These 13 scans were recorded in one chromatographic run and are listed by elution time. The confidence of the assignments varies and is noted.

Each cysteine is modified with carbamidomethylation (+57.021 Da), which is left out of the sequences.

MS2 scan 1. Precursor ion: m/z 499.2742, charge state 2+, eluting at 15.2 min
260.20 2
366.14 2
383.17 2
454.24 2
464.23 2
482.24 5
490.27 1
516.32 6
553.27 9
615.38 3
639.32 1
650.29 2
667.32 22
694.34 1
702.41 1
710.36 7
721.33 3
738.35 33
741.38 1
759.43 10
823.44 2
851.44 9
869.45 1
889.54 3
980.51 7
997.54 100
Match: no reliable match

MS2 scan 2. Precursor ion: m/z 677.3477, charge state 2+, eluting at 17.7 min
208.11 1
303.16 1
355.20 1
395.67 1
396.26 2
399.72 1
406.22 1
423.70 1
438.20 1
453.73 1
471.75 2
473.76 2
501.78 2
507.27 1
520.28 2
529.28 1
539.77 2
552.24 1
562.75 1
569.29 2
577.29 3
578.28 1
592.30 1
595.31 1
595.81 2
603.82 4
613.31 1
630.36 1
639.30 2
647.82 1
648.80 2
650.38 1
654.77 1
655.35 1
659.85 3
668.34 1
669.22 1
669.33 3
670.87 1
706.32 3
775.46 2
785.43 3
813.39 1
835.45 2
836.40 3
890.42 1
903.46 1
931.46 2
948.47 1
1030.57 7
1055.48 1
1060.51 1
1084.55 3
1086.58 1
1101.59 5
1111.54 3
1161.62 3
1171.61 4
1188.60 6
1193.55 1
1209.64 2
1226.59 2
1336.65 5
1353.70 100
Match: KNYYHKPVASF, high
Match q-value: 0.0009
Ion assignments: 520.28 = y5; 785.43 = y7; 1111.54 = y9; 613.31 = y10²⁺; 706.32 = b5; 931.46 = b7; 1030.57 = b8; 1101.59 = b9; 1188.60 = b10; 630.36 = y6-H2O; 552.24 = b4-NH3; 507.27 = b8-NH3²⁺; 1084.55 = b9-NH3; 1171.61 = b10-NH3; 668.34 = p-H2O²⁺; 1353.70 = p

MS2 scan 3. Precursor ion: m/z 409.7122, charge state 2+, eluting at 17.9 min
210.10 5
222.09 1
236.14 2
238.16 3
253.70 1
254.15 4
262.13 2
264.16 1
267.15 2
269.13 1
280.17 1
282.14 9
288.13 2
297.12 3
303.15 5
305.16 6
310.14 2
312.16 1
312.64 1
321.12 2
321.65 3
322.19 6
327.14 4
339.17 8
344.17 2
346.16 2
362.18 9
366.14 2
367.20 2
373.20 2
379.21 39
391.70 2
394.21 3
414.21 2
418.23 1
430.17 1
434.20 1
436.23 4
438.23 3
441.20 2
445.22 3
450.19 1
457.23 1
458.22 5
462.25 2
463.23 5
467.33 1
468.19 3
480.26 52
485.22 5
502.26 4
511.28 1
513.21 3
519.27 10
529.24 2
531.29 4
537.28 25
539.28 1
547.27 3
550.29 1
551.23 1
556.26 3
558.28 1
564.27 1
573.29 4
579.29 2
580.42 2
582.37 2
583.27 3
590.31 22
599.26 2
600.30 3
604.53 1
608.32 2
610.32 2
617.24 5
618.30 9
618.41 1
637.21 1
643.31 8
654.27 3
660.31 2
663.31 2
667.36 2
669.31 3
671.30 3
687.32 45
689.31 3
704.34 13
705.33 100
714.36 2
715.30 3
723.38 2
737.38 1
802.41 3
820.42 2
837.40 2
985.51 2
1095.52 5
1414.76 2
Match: LN(-17.03)AGTGFR, medium
Ion assignments: 322.19 = y2; 379.21 = y3; 480.26 = y4; 537.28 = y5; 608.32 = y6; 705.33 = y7; 282.14 = b3; 339.17 = b4; 305.16 = y2-NH3; 362.18 = y3-NH3; 463.23 = y4-NH3; 519.27 = y5-H2O; 590.31 = y6-H2O; 687.32 = y7-H2O; 254.15 = a3

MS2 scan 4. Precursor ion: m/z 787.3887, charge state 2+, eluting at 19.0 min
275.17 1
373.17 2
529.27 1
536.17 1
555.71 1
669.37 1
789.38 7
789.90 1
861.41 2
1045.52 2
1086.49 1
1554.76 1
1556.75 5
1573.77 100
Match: KEDGVAIDEEVNQK, fairly high
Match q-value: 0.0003
Ion assignments: 275.17 = y2; 861.41 = y7; 1045.52 = y9; 373.17 = b3; 1086.49 = b10; 1573.77 = p

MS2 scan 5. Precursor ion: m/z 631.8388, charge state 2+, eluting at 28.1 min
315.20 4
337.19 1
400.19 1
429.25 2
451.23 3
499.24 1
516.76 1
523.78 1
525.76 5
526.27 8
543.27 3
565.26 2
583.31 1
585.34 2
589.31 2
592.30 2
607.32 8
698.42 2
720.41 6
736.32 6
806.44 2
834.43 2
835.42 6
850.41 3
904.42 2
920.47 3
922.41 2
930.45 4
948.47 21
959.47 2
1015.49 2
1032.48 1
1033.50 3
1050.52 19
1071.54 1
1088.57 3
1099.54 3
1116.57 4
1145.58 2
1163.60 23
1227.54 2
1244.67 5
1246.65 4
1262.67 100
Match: VLTNDLGVNPAK with a sodium ion in place of a proton (+21.982 Da); the site is not settled, fairly high
Ion assignments: 315.20 = y3; 429.25 = y4; 585.34 = y6; 698.42 = y7; 835.42 = y8; 1050.52 = y10; 525.76 = y10²⁺; 1163.60 = y11; 565.26 = b5; 834.43 = b8; 948.47 = b9; 1116.57 = b11; 1033.50 = y10-NH3; 516.76 = y10-H2O²⁺; 1099.54 = b11-NH3; 806.44 = a8; 1088.57 = a11; 1262.67 = p

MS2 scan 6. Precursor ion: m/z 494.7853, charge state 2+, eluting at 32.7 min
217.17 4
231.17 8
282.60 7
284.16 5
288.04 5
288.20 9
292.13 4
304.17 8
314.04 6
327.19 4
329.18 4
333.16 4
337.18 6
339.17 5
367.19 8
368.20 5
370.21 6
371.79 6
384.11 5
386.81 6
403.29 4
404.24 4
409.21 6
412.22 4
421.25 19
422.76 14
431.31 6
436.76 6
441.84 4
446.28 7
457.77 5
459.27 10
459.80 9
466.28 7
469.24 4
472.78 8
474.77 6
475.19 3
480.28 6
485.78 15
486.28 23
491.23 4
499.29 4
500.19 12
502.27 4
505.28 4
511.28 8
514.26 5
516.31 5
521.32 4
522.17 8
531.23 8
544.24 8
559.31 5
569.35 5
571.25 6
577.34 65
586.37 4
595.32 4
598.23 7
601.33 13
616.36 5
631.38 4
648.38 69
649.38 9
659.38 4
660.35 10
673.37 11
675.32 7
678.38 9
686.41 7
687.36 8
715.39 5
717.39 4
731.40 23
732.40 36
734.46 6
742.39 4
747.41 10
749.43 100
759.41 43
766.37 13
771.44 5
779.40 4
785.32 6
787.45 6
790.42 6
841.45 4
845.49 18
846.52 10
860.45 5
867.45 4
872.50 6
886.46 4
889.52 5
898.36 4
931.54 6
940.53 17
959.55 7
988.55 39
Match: GS(-18.01)ITAGVFVR, fairly high
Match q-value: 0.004
Ion assignments: 421.25 = y3; 577.34 = y5; 648.38 = y6; 749.43 = y7; 931.54 = y9; 466.28 = y9²⁺; 412.22 = b5; 469.24 = b6; 715.39 = b8; 732.40 = y7-NH3; 845.49 = y8-NH3; 422.76 = y8-H2O²⁺; 485.78 = p-H2O²⁺; 284.16 = internal-S(-18.01)IT; 304.17 = internal-GVF

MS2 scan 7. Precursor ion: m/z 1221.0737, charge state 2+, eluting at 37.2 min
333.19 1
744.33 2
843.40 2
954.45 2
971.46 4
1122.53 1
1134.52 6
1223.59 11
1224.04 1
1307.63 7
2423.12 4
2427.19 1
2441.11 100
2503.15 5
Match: AQQWTEVQYPQETQYDLTGR, fairly high
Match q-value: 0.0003
Ion assignments: 333.19 = y3; 1307.63 = y11; 744.33 = b6; 843.40 = b7; 971.46 = b8; 1134.52 = b9

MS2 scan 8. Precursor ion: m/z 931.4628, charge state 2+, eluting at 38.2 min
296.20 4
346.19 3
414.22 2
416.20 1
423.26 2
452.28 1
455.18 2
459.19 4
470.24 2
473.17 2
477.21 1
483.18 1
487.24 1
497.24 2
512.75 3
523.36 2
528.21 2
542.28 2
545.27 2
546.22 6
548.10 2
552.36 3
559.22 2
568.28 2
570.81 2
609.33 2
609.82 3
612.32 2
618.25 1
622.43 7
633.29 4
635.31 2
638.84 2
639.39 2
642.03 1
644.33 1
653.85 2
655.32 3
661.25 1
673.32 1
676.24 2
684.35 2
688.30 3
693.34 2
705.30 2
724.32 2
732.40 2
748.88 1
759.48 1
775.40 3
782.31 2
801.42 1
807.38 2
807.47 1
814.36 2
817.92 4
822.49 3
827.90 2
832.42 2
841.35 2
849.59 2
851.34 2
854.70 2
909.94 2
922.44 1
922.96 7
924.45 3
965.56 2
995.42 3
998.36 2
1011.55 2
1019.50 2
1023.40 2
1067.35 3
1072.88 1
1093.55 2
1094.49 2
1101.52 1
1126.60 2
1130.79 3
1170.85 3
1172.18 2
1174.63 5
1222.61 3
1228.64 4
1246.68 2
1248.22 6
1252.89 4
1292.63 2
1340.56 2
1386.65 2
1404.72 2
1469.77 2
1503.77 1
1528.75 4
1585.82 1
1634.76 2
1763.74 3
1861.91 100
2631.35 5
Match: VKPVVVSMGNYAASGGYY, fairly high
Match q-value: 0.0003
Ion assignments: 459.19 = y4; 546.22 = y5; 688.30 = y7; 851.34 = y8; 1634.76 = y16; 523.36 = b5; 622.43 = b6; 1011.55 = b10; 1174.63 = b11; 528.21 = y5-H2O; 822.49 = b8-H2O; 1228.64 = b12-NH3; 832.42 = b17-NH3²⁺; 922.44 = p-H2O²⁺; 922.96 = p-NH3²⁺; 1861.91 = p

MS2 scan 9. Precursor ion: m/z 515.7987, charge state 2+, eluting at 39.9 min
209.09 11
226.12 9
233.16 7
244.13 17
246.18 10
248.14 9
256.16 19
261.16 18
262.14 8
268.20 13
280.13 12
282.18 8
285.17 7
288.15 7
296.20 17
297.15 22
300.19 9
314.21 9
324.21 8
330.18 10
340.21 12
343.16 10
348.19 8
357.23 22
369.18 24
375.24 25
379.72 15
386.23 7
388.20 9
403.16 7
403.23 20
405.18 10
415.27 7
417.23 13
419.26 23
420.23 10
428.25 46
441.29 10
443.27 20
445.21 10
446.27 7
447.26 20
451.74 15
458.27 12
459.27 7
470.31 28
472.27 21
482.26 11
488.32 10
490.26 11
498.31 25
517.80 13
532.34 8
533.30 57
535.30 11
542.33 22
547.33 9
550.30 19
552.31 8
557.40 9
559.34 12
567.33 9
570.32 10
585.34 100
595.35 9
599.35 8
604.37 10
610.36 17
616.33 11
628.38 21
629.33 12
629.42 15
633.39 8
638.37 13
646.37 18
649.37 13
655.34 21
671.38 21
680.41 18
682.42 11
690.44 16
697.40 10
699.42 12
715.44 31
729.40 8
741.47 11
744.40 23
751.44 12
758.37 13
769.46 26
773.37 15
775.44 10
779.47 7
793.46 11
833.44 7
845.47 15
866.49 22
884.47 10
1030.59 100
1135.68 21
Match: unidentified

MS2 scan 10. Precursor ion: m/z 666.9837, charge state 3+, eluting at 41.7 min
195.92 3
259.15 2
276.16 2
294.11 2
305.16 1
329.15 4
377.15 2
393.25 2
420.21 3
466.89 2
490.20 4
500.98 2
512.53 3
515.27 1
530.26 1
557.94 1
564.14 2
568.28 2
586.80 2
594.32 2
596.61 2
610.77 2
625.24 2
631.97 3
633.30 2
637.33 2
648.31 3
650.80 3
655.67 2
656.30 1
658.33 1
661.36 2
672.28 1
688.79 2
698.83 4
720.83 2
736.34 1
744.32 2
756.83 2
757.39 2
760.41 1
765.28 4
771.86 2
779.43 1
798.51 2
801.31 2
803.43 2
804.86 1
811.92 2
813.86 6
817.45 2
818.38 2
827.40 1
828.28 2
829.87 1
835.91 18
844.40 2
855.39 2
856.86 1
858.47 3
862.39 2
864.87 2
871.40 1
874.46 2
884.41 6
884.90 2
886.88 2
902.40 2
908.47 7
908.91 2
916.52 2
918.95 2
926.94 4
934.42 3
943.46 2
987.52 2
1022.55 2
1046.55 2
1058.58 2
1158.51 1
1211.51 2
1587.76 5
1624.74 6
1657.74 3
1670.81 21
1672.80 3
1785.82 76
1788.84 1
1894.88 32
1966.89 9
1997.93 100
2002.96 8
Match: NVDPAAGTVDIEYQLVEK, carrying a potassium ion in place of a proton (+37.956 Da) at an undetermined site, low
Ion assignments: 276.16 = y2; 779.43 = y6; 908.47 = y7; 1670.81 = y15; 835.91 = y15²⁺; 1785.82 = y16; 329.15 = b3; 568.28 = b6; 1624.74 = b15; 827.40 = y15-NH3²⁺; 884.41 = y16-H2O²⁺; 884.90 = y16-NH3²⁺; 934.42 = y17-NH3²⁺

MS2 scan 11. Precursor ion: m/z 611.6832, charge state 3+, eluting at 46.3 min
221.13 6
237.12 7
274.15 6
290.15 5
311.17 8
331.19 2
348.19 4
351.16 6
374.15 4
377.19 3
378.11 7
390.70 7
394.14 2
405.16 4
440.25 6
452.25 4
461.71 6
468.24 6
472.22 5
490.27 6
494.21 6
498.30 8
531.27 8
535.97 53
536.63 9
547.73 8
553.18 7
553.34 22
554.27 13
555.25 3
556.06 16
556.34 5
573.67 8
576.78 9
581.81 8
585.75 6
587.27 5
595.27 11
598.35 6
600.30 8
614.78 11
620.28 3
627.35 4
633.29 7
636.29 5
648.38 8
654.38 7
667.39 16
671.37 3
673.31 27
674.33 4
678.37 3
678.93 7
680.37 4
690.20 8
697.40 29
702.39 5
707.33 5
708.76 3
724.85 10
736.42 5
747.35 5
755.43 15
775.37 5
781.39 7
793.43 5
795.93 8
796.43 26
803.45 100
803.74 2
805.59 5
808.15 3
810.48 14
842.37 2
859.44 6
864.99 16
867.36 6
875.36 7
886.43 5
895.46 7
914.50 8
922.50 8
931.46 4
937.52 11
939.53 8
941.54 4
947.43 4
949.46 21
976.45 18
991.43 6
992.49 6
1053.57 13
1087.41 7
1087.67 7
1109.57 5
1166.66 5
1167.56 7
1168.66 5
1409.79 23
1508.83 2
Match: NIPVDKLNEIAN(-17.03)GLLAR, medium
Ion assignments: 697.40 = y7; 810.48 = y8; 939.53 = y9; 1053.57 = y10; 1166.66 = y11; 1409.79 = y13; 1508.83 = y14; 803.45 = y15²⁺; 535.97 = y15³⁺; 573.67 = y16³⁺; 667.39 = b6; 680.37 = y7-NH3; 922.50 = y9-NH3; 440.25 = internal-PVDK; 553.34 = internal-PVDKL

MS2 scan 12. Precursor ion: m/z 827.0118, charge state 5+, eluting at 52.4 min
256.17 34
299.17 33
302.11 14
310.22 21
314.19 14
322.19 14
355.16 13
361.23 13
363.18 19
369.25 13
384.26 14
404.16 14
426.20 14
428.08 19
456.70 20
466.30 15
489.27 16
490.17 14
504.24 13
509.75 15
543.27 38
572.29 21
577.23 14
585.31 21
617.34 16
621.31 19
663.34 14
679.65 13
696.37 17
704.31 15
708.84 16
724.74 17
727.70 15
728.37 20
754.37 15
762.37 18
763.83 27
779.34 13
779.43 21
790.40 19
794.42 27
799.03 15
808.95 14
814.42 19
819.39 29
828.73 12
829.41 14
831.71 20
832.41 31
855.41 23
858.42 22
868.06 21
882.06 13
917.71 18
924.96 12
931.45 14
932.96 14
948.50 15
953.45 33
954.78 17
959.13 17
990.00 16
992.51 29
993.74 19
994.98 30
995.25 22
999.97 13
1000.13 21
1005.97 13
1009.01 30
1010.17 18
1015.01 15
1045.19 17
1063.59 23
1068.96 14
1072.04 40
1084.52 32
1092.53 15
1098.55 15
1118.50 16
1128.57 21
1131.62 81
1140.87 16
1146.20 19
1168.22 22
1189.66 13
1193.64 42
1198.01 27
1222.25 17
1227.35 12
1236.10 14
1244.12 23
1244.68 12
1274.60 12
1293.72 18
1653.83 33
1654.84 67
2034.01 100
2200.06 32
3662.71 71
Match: VGVLVPIHGDLEITSDAYAPIAFSPTGTPTAFGNVHSVDK with a calcium ion in place of two protons (+37.947 Da); the site is not settled, low
Ion assignments: 814.42 = y16²⁺; 543.27 = y16³⁺; 572.29 = y17³⁺; 931.45 = y18²⁺; 621.31 = y18³⁺; 1072.04 = y21²⁺; 256.17 = b3; 369.25 = b4; 994.98 = b19²⁺; 1015.01 = y20-NH3²⁺; 1098.55 = y22-H2O²⁺

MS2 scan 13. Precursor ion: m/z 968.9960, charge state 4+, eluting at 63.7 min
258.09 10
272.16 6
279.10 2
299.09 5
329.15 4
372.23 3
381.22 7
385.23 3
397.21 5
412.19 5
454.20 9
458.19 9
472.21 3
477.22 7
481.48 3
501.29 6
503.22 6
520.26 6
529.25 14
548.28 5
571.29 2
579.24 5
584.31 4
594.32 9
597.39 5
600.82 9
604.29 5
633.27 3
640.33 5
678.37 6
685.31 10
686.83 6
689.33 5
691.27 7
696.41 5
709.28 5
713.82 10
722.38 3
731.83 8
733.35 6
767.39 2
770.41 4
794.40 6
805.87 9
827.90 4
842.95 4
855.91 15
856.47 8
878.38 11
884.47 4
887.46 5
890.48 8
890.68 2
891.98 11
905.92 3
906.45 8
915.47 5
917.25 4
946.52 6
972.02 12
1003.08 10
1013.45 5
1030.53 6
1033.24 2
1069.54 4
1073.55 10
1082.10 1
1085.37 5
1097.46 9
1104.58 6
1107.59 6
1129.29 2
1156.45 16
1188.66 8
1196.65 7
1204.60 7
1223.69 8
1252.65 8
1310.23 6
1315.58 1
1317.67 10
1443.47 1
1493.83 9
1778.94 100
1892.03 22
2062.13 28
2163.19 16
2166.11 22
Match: AGEEASYGLYDVN(+0.98)GALVTGILPSTSPLIVTDFFGNKR, low; alternatively AGEEASYGLYDVNGALVTGILPSTSPLIVTDFFGNKR selected as M+1, low
Ion assignments, assuming the first: 1196.65 = y10; 1493.83 = y13; 1778.94 = y16; 1892.03 = y17; 946.52 = y17²⁺; 2062.13 = y19; 2163.19 = y20; 1082.10 = y20²⁺; 1223.69 = y23²⁺; 458.19 = b5; 878.38 = b9; 272.16 = internal-TGI

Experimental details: The sample analysed here came from Flavobacterium johnsoniae. Digestion enzyme: trypsin. Spectra from timsTOF Pro.